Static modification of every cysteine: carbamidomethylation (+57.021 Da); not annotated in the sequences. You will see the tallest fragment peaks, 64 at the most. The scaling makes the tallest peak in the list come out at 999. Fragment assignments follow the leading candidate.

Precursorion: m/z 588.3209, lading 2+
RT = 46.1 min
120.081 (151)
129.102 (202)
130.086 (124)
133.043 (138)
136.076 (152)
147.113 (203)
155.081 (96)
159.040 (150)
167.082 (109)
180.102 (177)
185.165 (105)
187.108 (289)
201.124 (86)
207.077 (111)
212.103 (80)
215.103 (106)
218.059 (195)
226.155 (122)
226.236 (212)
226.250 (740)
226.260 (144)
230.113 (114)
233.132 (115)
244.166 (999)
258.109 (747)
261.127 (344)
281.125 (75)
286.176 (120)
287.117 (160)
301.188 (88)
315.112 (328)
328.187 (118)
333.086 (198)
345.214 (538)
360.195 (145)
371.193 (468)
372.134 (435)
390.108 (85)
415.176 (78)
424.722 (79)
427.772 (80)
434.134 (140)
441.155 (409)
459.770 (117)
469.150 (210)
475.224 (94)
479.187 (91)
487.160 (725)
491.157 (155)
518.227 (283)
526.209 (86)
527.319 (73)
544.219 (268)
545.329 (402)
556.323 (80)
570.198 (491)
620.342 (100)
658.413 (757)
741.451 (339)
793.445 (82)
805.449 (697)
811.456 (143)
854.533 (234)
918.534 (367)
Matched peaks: [(147.113, "y1 +K"), (244.166, "y2 +P"), (345.214, "y3 +T"), (545.329, "y5 +SL"), (658.413, "y6 +I"), (805.449, "y7 +M(+15.99)"), (918.534, "y8 +L"), (459.770, "y8++"), (159.040, "b1 +(+43.01)-D"), (258.109, "b2 +V"), (371.193, "b3 +L"), (518.227, "b4 +M(+15.99)"), (129.102, "y1-H2O"), (130.086, "y1-NH3"), (226.155, "y2-H2O"), (328.187, "y3-NH3"), (527.319, "y5-H2O"), (741.451, "y7-CH4SO"), (854.533, "y8-CH4SO"), (427.772, "y8-CH4SO++"), (230.113, "a2"), (556.323, "precursor-CH4SO++"), (201.124, "IS internal"), (233.132, "LM(+15.99)-CO internal"), (261.127, "LM(+15.99) internal"), (360.195, "VLM(+15.99) internal")]
Proposed peptide: (+43.01)-DVLM(+15.99)ISLTPK
Match probability: 90%
Mods: carbamylation on the N-terminus and oxidation on M4
Chemical formula: C51H90N12O17S
Theoretical neutral mass: 1174.6268 Da
Error: +0.4 ppm
Intensity explained: 51%
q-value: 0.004
Residues the ladder does not order: S6-L7

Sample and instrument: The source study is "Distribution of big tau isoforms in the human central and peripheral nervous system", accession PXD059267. Sample organism: Homo sapiens. The sample: material: spinal cord. The sample was digested using trypsin. How were the spectra acquired? On Orbitrap Exploris 480, using HCD.